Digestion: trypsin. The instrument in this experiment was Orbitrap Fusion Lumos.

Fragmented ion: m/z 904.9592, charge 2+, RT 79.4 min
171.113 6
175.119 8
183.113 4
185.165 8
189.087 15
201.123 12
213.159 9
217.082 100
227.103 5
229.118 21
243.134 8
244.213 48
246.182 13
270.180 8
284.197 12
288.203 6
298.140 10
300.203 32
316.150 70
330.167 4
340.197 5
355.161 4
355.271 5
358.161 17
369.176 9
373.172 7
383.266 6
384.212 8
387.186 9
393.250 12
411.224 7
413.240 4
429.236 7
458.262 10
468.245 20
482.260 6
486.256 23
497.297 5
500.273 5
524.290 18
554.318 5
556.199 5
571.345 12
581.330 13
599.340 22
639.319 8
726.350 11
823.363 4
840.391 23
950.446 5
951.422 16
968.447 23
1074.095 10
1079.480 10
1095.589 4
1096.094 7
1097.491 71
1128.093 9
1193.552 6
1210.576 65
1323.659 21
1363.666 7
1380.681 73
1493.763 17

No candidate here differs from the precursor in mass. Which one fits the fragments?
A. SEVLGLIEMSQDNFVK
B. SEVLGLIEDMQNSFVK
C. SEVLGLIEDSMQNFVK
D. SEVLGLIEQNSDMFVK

Which one? D, SEVLGLIEQNSDMFVK. How many b and y ions match? 13 for A, 13 for B, 13 for C and 17 for D.

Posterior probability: 0.99
Peak assignments: 246.182 is y2, 393.250 is y3, 524.290 is y4, 639.319 is y5, 726.350 is y6, 840.391 is y7, 968.447 is y8, 1097.491 is y9, 1210.576 is y10, 1323.659 is y11, 1380.681 is y12, 1493.763 is y13, 217.082 is b2, 316.150 is b3, 429.236 is b4, 486.256 is b5, 599.340 is b6, 823.363 is y7-NH3, 950.446 is y8-H2O, 951.422 is y8-NH3, 1079.480 is y9-H2O, 1193.552 is y10-NH3, 1363.666 is y12-NH3, 298.140 is b3-H2O, 411.224 is b4-H2O, 468.245 is b5-H2O, 581.330 is b6-H2O, 189.087 is a2, 458.262 is a5, 571.345 is a6, 171.113 is internal LG, 185.165 is internal VL-CO, 201.123 is internal EV-CO, 213.159 is internal VL, 229.118 is internal EV, 243.134 is internal IE, 270.180 is internal VLG, 284.197 is internal LGL, 383.266 is internal VLGL, 413.240 is internal GLIE